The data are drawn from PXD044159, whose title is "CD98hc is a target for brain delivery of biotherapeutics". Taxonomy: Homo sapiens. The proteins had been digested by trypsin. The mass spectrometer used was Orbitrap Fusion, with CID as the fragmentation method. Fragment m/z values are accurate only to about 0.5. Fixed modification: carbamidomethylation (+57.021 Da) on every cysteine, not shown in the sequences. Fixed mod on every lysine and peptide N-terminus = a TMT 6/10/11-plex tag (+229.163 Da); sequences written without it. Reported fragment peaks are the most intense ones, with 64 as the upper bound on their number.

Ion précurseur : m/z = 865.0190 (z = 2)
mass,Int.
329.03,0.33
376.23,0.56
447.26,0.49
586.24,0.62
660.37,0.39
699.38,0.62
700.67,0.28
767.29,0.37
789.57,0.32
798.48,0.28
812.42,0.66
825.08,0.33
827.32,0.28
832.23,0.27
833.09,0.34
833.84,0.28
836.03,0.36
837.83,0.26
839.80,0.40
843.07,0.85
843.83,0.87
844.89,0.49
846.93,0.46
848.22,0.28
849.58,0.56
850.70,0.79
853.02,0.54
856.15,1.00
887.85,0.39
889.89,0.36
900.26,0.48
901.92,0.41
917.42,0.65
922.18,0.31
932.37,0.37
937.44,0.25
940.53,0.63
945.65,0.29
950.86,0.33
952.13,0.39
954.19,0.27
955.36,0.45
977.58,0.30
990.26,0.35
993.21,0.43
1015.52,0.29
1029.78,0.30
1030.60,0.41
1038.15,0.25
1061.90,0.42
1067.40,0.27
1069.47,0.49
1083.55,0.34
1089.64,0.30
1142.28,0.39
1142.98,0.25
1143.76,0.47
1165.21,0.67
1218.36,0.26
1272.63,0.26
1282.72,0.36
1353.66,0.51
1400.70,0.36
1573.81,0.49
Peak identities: b1 329.03 | y1 376.23 | y2 447.26 | b3 586.24 | y4 660.37 | b4 699.38 | y10 2+ 700.67 | y5 789.57 | b5 812.42 | prec-H2O 2+ 856.15 | y6 917.42 | b6 940.53 | y7 1030.60 | b7 1069.47 | y8 1143.76 | y9 1272.63 | b9 1282.72 | b10 1353.66 | y10 1400.70
Rank 1: VQELIQENVAK
Confidence: firm
Not ruled out: -
PTMs: only the fixed ones; Elemental formula: C71[13C]8H135N17[15N]2O23; Theoretical neutral mass: 1728.0187 Da; Matched intensity: 35%; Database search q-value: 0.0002; Protein match: Myotubularin-related protein 13 (SBF2, Q86WG5); Protein positions: 501-511; Taxon: Homo sapiens; Stretches of unproven order: N8-V9